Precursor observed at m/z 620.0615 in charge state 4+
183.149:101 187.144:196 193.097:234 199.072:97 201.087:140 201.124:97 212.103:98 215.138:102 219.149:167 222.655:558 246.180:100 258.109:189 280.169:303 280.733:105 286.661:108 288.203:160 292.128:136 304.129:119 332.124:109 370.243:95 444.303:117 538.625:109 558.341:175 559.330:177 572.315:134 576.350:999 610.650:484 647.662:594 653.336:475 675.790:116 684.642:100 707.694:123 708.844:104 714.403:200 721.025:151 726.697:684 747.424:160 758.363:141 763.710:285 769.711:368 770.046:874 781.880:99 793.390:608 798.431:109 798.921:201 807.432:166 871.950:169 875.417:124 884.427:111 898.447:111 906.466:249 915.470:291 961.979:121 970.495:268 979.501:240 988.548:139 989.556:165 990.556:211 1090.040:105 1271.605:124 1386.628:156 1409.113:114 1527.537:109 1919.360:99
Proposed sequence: VAEGYQSEADLERELIDDLRR
Chance of being right: 99%
Precursor error: -1.0 ppm
Intensity explained: 52%
Neutral mass: 2476.217 Da
Interpreted peaks:
int. AE 201.087
y(3)^2 222.655
int. AEG 258.109
y(4)^2 280.169
int. YQ 292.128
y(3) 444.303
y(13)^3 538.625
y(4) 559.330
y(15)^3 610.650
y(16)^3 653.336
y(17)^3 707.694
y(11)^2 714.403
y(18)^3 726.697
y(19)^3 769.711
y(19)^3+i 770.046
y(20)^3 793.390
y(13)-18^2 798.431
y(13)-17^2 798.921
y(13)^2 807.432
y(14)^2 871.950
y(15)-18^2 906.466
y(15)^2 915.470
y(16)-18^2 970.495
y(16)^2 979.501

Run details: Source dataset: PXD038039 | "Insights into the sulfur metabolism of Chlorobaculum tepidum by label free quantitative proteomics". Species: Chlorobaculum tepidum TLS. Recorded for this sample: material: whole cell lysate; time: 20 hours post incubation. Peptides were produced with trypsin as the protease. Peptide fragmentation: HCD.